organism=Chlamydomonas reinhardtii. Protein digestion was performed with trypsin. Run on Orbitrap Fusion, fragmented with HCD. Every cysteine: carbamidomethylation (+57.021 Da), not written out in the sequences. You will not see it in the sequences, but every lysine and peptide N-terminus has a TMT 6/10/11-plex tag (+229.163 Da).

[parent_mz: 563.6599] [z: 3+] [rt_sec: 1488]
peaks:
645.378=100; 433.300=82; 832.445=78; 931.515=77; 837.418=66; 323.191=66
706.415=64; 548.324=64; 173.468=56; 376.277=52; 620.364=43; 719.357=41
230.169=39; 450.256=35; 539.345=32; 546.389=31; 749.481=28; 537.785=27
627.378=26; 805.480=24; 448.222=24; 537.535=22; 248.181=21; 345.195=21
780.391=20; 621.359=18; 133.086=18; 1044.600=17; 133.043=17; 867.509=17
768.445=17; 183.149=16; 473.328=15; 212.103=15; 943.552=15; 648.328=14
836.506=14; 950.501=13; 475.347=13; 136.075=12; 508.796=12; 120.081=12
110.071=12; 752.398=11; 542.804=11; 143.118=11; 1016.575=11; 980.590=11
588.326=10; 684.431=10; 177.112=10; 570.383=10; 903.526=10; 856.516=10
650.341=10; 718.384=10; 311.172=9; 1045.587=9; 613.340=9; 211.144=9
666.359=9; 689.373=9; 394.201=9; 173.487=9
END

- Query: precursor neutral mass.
  With 1.00728 as the proton mass, (m/z − 1.00728) × 3 = 1687.958 Da.

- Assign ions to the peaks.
  y1+	376.277
y2+	433.300
y3+	548.324
y4+	645.378
y4++	323.191
b4+	648.328
b5+	719.357
b6+	832.445
b7+	931.515
b8+	1044.600
b6-CH4SO+	768.445
cleaved tag	230.169

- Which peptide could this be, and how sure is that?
  VM[+15.9949]GDALVLPN[+0.9840]GK
Est. probability: 99%

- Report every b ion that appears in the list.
  b4, b5, b6, b7 and b8.

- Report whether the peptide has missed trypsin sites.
  Zero missed sites.

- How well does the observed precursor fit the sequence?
  The error is -0.3 ppm, given a calculated m/z of 563.6601.

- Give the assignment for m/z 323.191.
  That's y4++ at m/z 323.191, in other words the last 4 residues (PNGK), charge 2+.